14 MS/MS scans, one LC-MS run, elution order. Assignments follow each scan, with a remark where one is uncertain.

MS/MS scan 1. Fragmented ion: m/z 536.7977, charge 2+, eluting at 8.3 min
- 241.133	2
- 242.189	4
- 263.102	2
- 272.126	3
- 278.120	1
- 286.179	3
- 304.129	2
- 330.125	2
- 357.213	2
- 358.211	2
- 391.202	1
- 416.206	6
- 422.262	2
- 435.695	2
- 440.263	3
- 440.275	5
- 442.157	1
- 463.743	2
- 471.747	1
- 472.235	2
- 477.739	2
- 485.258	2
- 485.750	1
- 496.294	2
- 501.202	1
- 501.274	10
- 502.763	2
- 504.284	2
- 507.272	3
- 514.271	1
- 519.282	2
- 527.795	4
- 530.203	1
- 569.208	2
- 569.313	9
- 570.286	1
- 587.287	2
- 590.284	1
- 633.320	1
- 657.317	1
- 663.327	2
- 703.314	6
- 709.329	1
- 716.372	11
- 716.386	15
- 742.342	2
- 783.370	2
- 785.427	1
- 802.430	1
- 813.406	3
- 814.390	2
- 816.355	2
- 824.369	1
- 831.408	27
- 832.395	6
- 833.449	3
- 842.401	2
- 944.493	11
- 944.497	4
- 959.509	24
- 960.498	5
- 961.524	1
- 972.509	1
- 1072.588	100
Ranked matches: {"LKDFEHRK": 0.99}
Calculated mass: 1071.5825 Da | Share of listed intensity explained: 62%
Fragment annotation: 440.275 -> y3+ +HRK, 569.313 -> y4+ +E, 716.386 -> y5+ +F, 831.408 -> y6+ +D, 416.206 -> y6++, 959.509 -> y7+ +K, 242.189 -> b2+ +LK, 357.213 -> b3+ +D, 504.284 -> b4+ +F, 633.320 -> b5+ +E, 463.743 -> b7++ +HR, 422.262 -> y3-H2O+, 813.406 -> y6-H2O+, 814.390 -> y6-NH3+, 471.747 -> y7-NH3++, 527.795 -> precursor-H2O++, 1072.588 -> precursor+

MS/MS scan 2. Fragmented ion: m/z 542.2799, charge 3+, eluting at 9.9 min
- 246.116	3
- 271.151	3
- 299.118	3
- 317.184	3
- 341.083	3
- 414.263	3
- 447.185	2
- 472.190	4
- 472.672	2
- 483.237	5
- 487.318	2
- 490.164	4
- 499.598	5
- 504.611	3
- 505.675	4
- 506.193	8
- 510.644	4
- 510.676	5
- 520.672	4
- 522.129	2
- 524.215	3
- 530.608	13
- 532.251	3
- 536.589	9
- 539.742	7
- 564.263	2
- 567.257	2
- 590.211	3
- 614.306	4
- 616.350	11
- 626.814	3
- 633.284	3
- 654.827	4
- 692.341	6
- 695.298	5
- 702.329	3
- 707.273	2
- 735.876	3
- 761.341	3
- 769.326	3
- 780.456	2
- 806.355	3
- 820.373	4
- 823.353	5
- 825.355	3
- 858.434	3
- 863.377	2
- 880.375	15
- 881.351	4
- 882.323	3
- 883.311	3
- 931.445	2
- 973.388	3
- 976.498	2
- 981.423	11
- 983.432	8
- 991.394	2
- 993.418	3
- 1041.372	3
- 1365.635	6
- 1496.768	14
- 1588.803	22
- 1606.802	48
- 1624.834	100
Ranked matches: {"QLNGGRPGGGDEGVRR": 0.90}
Calculated mass: 1623.8190 Da | Share of listed intensity explained: 32%
Fragment annotation: 487.318 -> y4+, 616.350 -> y5+ +E, 692.341 -> y14++, 1496.768 -> y15+ +L, 499.598 -> y15+++, 626.814 -> y13-NH3++, 1624.834 -> precursor+

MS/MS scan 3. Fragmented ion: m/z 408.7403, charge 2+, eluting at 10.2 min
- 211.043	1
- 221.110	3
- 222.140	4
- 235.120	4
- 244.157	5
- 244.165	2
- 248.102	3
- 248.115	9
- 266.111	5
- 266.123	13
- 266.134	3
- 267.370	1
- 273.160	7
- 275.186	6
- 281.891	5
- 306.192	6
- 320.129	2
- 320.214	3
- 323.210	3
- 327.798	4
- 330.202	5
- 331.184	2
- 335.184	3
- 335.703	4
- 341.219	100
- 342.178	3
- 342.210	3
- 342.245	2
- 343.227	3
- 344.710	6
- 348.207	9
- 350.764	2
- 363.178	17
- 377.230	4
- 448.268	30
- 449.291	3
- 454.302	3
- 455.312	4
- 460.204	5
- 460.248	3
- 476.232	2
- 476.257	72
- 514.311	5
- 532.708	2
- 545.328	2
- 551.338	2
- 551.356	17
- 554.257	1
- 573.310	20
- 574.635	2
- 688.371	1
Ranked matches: no peptide assigned

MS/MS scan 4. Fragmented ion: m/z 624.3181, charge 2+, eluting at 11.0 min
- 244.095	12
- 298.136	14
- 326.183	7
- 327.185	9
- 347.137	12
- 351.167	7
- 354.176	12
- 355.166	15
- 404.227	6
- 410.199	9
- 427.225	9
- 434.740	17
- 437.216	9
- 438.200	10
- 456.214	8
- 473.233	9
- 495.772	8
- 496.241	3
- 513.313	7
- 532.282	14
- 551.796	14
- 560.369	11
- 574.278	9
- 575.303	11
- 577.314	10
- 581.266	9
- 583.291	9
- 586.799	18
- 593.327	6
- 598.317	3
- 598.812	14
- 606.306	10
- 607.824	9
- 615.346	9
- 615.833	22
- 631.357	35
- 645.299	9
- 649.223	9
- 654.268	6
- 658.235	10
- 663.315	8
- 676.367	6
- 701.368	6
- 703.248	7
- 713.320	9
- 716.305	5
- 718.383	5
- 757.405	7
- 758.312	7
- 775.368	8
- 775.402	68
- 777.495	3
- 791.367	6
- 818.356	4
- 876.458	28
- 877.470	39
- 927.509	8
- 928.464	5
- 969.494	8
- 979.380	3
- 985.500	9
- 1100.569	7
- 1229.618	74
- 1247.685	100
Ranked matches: {"GSNLTGSVQTQR": 0.99}
Calculated mass: 1246.6266 Da | Share of listed intensity explained: 27%
Fragment annotation: 404.227 -> y3+ +TQR, 532.282 -> y4+ +Q, 631.357 -> y5+ +V, 718.383 -> y6+ +S, 775.402 -> y7+ +G, 876.458 -> y8+ +T, 473.233 -> b5+, 701.368 -> y6-NH3+, 757.405 -> y7-H2O+, 586.799 -> y11-H2O++, 354.176 -> b4-H2O+, 355.166 -> b4-NH3+, 456.214 -> b5-NH3+

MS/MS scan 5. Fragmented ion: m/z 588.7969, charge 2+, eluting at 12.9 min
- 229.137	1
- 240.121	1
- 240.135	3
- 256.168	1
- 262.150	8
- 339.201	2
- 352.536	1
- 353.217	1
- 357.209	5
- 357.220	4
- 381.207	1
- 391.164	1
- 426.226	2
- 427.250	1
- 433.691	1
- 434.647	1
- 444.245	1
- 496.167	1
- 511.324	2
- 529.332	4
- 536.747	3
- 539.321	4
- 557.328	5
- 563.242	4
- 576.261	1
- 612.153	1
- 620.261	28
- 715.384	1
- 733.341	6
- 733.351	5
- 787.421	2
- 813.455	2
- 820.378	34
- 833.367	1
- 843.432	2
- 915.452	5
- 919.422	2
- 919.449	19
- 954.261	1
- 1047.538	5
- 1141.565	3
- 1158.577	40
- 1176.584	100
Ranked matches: {"EKVSLGGEDSR": 0.99}
Calculated mass: 1175.5782 Da | Share of listed intensity explained: 71%
Fragment annotation: 262.150 -> y2+ +SR, 563.242 -> y5+ +GED, 620.261 -> y6+ +G, 733.351 -> y7+ +L, 820.378 -> y8+ +S, 919.449 -> y9+ +V, 1047.538 -> y10+ +K, 357.209 -> b3+ +EKV, 444.245 -> b4+ +S, 557.328 -> b5+ +L, 240.135 -> b2-H2O+, 339.201 -> b3-H2O+, 539.321 -> b5-H2O+, 529.332 -> a5+, 1176.584 -> precursor+

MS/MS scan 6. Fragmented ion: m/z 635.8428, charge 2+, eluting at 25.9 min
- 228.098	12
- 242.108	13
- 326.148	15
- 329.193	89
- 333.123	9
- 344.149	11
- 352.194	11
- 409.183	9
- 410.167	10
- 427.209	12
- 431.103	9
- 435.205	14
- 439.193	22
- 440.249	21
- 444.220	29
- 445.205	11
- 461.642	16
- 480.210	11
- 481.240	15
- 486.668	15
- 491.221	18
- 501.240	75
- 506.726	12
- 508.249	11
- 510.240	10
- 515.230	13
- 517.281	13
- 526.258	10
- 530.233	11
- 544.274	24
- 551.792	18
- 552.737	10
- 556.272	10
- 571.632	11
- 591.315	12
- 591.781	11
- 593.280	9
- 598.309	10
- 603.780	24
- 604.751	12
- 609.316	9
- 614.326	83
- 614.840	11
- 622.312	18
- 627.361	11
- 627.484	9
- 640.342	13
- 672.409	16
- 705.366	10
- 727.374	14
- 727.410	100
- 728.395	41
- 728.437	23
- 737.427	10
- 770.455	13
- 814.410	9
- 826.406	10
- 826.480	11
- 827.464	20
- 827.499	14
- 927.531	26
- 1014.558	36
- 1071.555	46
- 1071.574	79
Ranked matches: {"AQGSTVLIGDPGR": 0.99}
Calculated mass: 1269.6677 Da | Share of listed intensity explained: 47%
Fragment annotation: 329.193 -> y3+ +PGR, 444.220 -> y4+ +D, 501.240 -> y5+ +G, 614.326 -> y6+ +I, 727.410 -> y7+ +L, 826.480 -> y8+ +V, 927.531 -> y9+ +T, 1014.558 -> y10+ +S, 1071.574 -> y11+ +G, 445.205 -> b5+, 544.274 -> b6+ +V, 827.464 -> b9+ +LIG, 591.315 -> y12-H2O++, 326.148 -> b4-H2O+, 526.258 -> b6-H2O+

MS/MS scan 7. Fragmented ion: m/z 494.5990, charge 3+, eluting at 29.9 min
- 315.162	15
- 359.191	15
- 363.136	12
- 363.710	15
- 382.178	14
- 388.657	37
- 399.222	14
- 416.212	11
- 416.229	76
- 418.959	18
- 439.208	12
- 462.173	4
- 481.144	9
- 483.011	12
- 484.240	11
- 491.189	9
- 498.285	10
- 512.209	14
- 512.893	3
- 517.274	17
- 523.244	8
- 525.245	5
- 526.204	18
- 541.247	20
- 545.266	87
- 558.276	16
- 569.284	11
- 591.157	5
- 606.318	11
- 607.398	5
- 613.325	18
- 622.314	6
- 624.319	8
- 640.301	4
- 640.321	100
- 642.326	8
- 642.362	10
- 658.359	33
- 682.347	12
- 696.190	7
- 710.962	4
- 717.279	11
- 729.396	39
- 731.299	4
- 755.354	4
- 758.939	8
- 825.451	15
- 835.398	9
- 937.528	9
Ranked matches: {"FGHAAGVIALEGPSR": 0.90}
Calculated mass: 1480.7787 Da | Share of listed intensity explained: 48%
Fragment annotation: 416.229 -> y4+, 545.266 -> y5+ +E, 658.359 -> y6+ +L, 729.396 -> y7+ +A, 541.247 -> b6+, 640.321 -> b7+ +V, 937.528 -> b10+ +IAL, 825.451 -> y8-NH3+, 523.244 -> b6-H2O+, 622.314 -> b7-H2O+

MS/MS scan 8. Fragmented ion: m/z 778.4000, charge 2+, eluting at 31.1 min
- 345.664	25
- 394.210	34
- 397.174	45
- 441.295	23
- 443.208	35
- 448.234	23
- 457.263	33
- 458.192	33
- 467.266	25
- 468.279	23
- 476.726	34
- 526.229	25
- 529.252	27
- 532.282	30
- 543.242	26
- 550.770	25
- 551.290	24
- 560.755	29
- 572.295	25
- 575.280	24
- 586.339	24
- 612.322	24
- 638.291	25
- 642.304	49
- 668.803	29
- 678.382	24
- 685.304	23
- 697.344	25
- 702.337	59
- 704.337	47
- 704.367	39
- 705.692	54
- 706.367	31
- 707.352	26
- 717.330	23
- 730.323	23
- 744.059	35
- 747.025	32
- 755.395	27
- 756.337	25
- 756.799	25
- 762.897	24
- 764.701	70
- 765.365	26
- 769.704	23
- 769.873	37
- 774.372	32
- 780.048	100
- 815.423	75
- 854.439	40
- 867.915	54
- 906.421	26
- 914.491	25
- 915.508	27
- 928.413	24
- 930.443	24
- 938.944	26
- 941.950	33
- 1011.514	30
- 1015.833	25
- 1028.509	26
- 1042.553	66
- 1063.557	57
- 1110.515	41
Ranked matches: {"VVDEAQVLSPDVER": 0.90}
Calculated mass: 1554.7890 Da | Share of listed intensity explained: 15%
Fragment annotation: 702.337 -> y6+, 815.423 -> y7+ +L, 914.491 -> y8+ +V, 1042.553 -> y9+ +Q, 443.208 -> b4+, 642.304 -> b6+ +AQ, 685.304 -> y6-NH3+

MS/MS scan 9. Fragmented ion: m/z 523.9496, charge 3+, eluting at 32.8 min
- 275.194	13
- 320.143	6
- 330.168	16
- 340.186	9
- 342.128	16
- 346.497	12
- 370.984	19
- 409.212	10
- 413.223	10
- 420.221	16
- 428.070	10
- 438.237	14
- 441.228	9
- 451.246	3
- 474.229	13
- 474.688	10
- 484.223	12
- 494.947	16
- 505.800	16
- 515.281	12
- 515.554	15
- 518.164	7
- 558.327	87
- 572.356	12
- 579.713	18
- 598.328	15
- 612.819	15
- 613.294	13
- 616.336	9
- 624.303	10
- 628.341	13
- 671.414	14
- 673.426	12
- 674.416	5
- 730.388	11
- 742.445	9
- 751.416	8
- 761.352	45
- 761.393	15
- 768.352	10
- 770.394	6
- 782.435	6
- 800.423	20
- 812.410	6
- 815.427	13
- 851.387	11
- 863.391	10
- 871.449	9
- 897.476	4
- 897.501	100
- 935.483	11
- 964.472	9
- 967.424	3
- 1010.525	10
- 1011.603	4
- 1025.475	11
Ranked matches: {"SIEETLPELPDAKK": 0.90}
Calculated mass: 1568.8298 Da | Share of listed intensity explained: 31%
Fragment annotation: 558.327 -> y5+, 671.414 -> y6+ +L, 897.501 -> y8+ +PE, 505.800 -> y9++ +L, 330.168 -> b3+ +SIE, 770.394 -> b7+, 782.435 -> y7-H2O+, 340.186 -> internal LPE

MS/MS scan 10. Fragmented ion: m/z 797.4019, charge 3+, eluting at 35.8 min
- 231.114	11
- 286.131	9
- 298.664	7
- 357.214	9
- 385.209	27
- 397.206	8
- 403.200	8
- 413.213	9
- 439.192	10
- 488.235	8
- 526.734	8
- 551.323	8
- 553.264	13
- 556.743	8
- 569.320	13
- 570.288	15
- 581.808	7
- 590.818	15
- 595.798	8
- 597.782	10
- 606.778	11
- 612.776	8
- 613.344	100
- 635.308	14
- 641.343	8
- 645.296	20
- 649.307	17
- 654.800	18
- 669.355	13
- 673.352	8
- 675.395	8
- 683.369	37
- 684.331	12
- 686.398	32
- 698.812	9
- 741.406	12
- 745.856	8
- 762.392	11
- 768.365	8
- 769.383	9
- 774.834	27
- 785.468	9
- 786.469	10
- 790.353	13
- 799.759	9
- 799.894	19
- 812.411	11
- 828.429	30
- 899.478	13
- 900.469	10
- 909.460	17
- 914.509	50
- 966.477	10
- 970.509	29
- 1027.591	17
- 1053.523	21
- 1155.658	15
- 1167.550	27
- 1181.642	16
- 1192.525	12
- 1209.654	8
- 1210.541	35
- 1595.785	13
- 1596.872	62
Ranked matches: {"LPPLEADEDETPIAASQPAAAQR": 0.90}
Calculated mass: 2389.1761 Da | Share of listed intensity explained: 25%
Fragment annotation: 613.344 -> y6+, 741.406 -> y7+ +Q, 828.429 -> y8+ +S, 899.478 -> y9+ +A, 970.509 -> y10+ +A, 590.818 -> y12++ +PI, 641.343 -> y13++ +T, 1210.541 -> b11+, 298.664 -> y6-NH3++, 1192.525 -> b11-H2O+

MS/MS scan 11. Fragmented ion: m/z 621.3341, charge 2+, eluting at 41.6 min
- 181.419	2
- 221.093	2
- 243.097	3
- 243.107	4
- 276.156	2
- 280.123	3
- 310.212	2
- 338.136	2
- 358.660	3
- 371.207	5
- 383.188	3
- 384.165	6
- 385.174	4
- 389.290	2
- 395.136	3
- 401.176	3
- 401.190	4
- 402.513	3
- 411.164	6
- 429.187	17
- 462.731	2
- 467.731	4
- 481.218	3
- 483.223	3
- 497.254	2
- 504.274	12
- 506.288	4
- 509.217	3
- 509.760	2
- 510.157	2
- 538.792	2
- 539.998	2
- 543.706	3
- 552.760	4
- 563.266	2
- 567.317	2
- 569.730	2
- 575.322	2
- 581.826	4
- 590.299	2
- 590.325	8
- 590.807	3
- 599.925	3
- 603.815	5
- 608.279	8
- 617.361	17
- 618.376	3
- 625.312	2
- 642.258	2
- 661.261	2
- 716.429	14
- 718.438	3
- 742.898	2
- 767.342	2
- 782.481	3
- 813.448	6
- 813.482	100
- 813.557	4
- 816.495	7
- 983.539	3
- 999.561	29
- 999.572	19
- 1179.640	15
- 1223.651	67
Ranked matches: {"QNWPVIDITR": 0.99}
Calculated mass: 1240.6564 Da | Share of listed intensity explained: 45%
Fragment annotation: 504.274 -> y4+, 617.361 -> y5+ +I, 716.429 -> y6+ +V, 813.482 -> y7+ +P, 999.561 -> y8+ +W, 243.107 -> b2+ +QN, 429.187 -> b3+ +W, 625.312 -> b5+ +PV, 509.217 -> b4-NH3+, 608.279 -> b5-NH3+, 401.190 -> a3+, 310.212 -> internal PVI, 497.254 -> internal NWPV

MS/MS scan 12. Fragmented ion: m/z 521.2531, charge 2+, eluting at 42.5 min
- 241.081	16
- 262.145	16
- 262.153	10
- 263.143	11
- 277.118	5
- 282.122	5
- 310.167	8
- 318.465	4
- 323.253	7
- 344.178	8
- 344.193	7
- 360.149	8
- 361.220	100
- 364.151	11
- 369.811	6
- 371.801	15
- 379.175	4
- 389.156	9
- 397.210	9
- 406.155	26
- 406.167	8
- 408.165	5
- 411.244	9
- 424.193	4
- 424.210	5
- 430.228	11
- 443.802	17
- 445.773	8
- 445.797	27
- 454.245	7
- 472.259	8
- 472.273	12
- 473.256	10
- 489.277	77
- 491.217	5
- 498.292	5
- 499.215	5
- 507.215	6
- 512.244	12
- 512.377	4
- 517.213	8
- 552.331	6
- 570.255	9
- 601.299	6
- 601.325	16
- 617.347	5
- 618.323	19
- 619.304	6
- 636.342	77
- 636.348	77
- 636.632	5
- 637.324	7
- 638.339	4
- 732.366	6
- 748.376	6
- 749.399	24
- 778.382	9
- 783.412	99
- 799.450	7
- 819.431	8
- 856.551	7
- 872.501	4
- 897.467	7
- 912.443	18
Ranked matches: {"(ac)-SEFFQVSR": 0.99}
Calculated mass: 1040.4927 Da | Share of listed intensity explained: 48%
Fragment annotation: 262.153 -> y2+ +SR, 361.220 -> y3+ +V, 489.277 -> y4+ +Q, 636.348 -> y5+ +F, 783.412 -> y6+ +F, 912.443 -> y7+ +E, 406.155 -> b3+ +(ac)-SEF, 344.193 -> y3-NH3+, 472.259 -> y4-NH3+, 310.167 -> y5-NH3++, 241.081 -> b2-H2O+, 512.244 -> precursor-H2O++, 277.118 -> internal EF

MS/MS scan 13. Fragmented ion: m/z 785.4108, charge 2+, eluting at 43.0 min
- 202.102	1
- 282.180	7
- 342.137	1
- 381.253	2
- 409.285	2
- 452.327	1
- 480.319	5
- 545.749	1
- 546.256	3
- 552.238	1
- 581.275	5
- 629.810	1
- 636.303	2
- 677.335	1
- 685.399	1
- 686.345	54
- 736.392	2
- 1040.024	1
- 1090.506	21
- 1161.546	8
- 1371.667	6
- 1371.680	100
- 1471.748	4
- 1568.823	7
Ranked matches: {"VVPIAPEDLDVMGSK": 0.90}
Calculated mass: 1568.8120 Da | Share of listed intensity explained: 88%
Fragment annotation: 636.303 -> y6+, 1090.506 -> y10+, 1161.546 -> y11+ +A, 581.275 -> y11++, 1371.680 -> y13+ +PI, 686.345 -> y13++, 409.285 -> b4+, 480.319 -> b5+ +A, 677.335 -> y13-H2O++, 452.327 -> a5+, 282.180 -> internal PIA, 381.253 -> internal VPIA

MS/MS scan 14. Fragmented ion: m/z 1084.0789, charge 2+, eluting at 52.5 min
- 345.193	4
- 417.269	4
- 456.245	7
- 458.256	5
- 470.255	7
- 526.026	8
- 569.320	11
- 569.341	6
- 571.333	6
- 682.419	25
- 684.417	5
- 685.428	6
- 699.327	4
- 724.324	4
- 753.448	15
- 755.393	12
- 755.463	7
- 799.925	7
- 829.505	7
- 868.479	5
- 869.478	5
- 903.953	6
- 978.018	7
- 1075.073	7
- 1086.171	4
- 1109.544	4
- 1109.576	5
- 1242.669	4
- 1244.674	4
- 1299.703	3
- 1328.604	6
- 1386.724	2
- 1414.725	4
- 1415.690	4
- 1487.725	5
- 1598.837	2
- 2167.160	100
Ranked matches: {"IVAGDIIADGPSTELGELALGR": 0.90}
Calculated mass: 2166.1532 Da | Share of listed intensity explained: 63%
Fragment annotation: 1242.669 -> y12+, 1299.703 -> y13+ +G, 1414.725 -> y14+ +D, 1598.837 -> y16+ +IA, 799.925 -> y16++, 978.018 -> y20++, 456.245 -> b5+, 569.320 -> b6+ +I, 682.419 -> b7+ +I, 753.448 -> b8+ +A, 868.479 -> b9+ +D, 1109.576 -> b12+ +GPS, 1075.073 -> precursor-H2O++, 2167.160 -> precursor+, 869.478 -> b9+ isotope

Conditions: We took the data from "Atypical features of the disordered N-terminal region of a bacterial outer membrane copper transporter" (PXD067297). Sample species: Caulobacter vibrioides NA1000. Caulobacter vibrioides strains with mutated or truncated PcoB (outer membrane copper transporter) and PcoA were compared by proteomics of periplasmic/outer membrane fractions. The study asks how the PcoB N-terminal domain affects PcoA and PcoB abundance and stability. Conditions of this sample: strain: NA1000; medium: PYE. Proteins were cut into peptides with trypsin. Mass spectrometer used: timsTOF Pro.